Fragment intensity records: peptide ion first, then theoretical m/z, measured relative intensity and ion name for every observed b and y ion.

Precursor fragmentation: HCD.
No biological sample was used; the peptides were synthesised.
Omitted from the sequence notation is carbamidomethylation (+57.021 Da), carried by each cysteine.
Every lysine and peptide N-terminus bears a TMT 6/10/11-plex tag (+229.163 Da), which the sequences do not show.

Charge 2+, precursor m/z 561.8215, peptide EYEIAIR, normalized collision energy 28
[175.119, 100] y1
[288.203, 4] y2
[359.213, 23] b1
[472.324, 45] y4
[522.276, 8] b2
[601.367, 4] y5
[651.319, 60] b3
[764.403, 51] b4
[835.440, 68] b5
[948.524, 31] b6

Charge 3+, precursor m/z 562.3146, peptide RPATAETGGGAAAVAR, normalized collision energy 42
[175.119, 75] y1
[193.639, 6] b1^2
[244.153, 1] y5^2
[246.156, 13] y2
[277.684, 4] b3^2
[328.208, 19] b4^2
[345.224, 16] y3
[363.727, 16] b5^2
[386.271, 15] b1
[416.262, 36] y4
[428.248, 54] b6^2
[478.772, 15] b7^2
[487.299, 48] y5
[507.283, 15] b8^2
[535.793, 23] b9^2
[554.361, 2] b3
[558.336, 16] y6
[564.304, 88] b10^2
[599.823, 96] b11^2
[615.357, 27] y7
[635.341, 76] b12^2
[650.336, 1] y15^2
[655.409, 7] b4
[670.860, 27] b13^2
[672.379, 49] y8
[720.394, 4] b14^2
[726.446, 9] b5
[729.400, 100] y9
[755.912, 5] b15^2
[830.448, 59] y10
[855.489, 17] b6
[956.536, 2] b7
[959.490, 16] y11
[1030.528, 10] y12
[1070.579, 2] b9
[1127.601, 6] b10
[1131.575, 4] y13
[1198.638, 3] b11
[1269.675, 3] b12
[1299.665, 11] y15
[1340.712, 3] b13

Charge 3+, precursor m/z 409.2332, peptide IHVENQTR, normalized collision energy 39
[175.119, 30] y1
[240.660, 20] b2^2
[276.167, 12] y2
[343.254, 94] b1
[404.225, 10] y3
[480.313, 100] b2
[518.268, 33] y4
[579.382, 5] b3
[647.311, 39] y5
[746.379, 12] y6

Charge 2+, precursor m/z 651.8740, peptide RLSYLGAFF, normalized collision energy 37
[166.086, 81] y1
[313.155, 76] y2
[375.229, 10] b4^2
[386.271, 18] b1
[431.771, 16] b5^2
[460.282, 100] b6^2
[495.800, 80] b7^2
[499.355, 5] b2
[586.387, 8] b3
[749.451, 23] b4
[862.535, 12] b5
[919.556, 64] b6
[990.593, 62] b7
[1137.662, 3] b8

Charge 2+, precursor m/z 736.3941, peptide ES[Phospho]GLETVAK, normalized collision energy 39
[359.213, 69] b1
[376.276, 100] y1
[447.313, 76] y2
[526.211, 8] b2
[546.381, 30] y3
[583.233, 3] b3
[647.429, 40] y4
[776.472, 19] y5
[825.359, 4] b5
[889.556, 5] y6
[946.577, 16] y7

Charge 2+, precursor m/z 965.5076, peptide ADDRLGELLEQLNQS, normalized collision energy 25
[234.108, 8] y2
[301.207, 5] b1
[348.151, 12] y3
[416.234, 57] b2
[461.235, 6] y4
[531.261, 39] b3
[589.294, 11] y5
[606.843, 3] b9^2
[671.364, 18] b10^2
[687.362, 5] b4
[718.337, 3] y6
[735.393, 20] b11^2
[791.936, 34] b12^2
[800.446, 8] b5
[831.421, 3] y7
[848.957, 41] b13^2
[857.468, 9] b6
[912.986, 100] b14^2
[944.505, 10] y8
[986.510, 9] b7
[1099.594, 4] b8
[1212.679, 6] b9
[1341.721, 7] b10
[1399.754, 10] y12
[1514.781, 9] y13

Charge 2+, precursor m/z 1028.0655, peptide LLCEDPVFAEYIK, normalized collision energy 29
[343.254, 18] b1
[376.276, 36] y1
[456.338, 18] b2
[489.360, 18] y2
[652.423, 18] y3
[745.412, 9] b4
[860.439, 100] b5
[999.571, 18] y6
[1056.560, 9] b7
[1195.692, 91] y8
[1203.628, 9] b8
[1403.708, 18] b10
[1599.793, 9] y11
[1679.855, 9] b12

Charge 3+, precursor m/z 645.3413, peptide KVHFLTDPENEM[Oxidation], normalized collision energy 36
[166.053, 23] y1
[295.096, 3] y2
[343.752, 2] b2^2
[409.139, 2] y3
[412.281, 19] b3^2
[485.816, 22] b4^2
[542.358, 18] b5^2
[587.428, 4] b1
[592.881, 10] b6^2
[635.234, 1] y5
[650.395, 100] b7^2
[686.497, 3] b2
[698.921, 3] b8^2
[763.443, 9] b9^2
[820.464, 5] b10^2
[823.555, 3] b3
[884.985, 1] b11^2
[970.624, 2] b4
[1299.782, 2] b7

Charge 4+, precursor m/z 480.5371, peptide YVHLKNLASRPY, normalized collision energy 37
[279.134, 18] y2
[315.184, 39] b3^2
[367.239, 11] b5^3
[371.726, 3] b4^2
[393.234, 41] b1
[405.253, 20] b6^3
[442.948, 4] b7^3
[466.627, 2] b8^3
[476.616, 1] y10^3
[492.302, 100] b2
[522.267, 14] y4
[550.355, 4] b5^2
[589.348, 43] y8^2
[593.304, 33] y5
[607.377, 5] b6^2
[629.361, 36] b3
[645.890, 25] y9^2
[706.388, 10] y6
[714.420, 3] y10^2
[742.445, 2] b4
[820.431, 18] y7

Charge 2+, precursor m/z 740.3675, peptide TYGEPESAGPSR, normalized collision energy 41
[175.119, 33] y1
[262.151, 2] y2
[331.218, 50] b1
[359.204, 7] y3
[416.225, 19] y4
[487.262, 14] y5
[494.281, 20] b2
[551.303, 23] b3
[574.294, 52] y6
[680.345, 93] b4
[703.337, 2] y7
[777.398, 3] b5
[800.390, 100] y8
[906.441, 21] b6
[929.432, 6] y9
[986.454, 22] y10
[993.473, 16] b7
[1064.510, 11] b8
[1121.531, 14] b9
[1149.517, 33] y11

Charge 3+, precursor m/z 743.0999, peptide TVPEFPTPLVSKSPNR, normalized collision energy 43
[175.119, 40] y1
[331.218, 100] b1
[386.215, 13] y3
[415.756, 2] y5^2
[430.286, 96] b2
[459.272, 5] y6^2
[473.247, 12] y4
[508.806, 3] y7^2
[527.339, 1] b3
[613.875, 25] y9^2
[656.382, 65] b4
[664.398, 4] y10^2
[712.925, 11] y11^2
[786.459, 24] y12^2
[803.450, 29] b5
[830.505, 4] y5
[850.980, 2] y13^2
[899.507, 6] y14^2
[900.503, 10] b6
[917.537, 13] y6
[1001.551, 4] b7
[1016.605, 6] y7
[1129.689, 3] y8
[1226.742, 19] y9
[1327.790, 3] y10
[1424.842, 8] y11

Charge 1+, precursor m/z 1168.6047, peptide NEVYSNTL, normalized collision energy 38
[344.213, 27] b1
[473.256, 100] b2
[572.324, 43] b3
[735.387, 16] b4
[822.419, 6] b5
[936.462, 5] b6

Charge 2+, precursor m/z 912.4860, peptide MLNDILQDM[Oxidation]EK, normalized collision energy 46
[361.211, 49] b1
[376.276, 20] y1
[474.295, 17] b2
[505.318, 8] y2
[588.338, 26] b3
[703.365, 100] b4
[816.449, 12] b5
[929.533, 6] b6
[1057.591, 3] b7
[1172.618, 2] b8

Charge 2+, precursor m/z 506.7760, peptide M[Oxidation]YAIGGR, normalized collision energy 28
[175.119, 100] y1
[232.140, 16] y2
[289.162, 25] y3
[377.206, 47] b1
[402.246, 22] y4
[473.283, 29] y5
[540.269, 18] b2
[611.306, 48] b3
[636.346, 64] y6
[724.390, 57] b4
[781.412, 23] b5
[838.433, 30] b6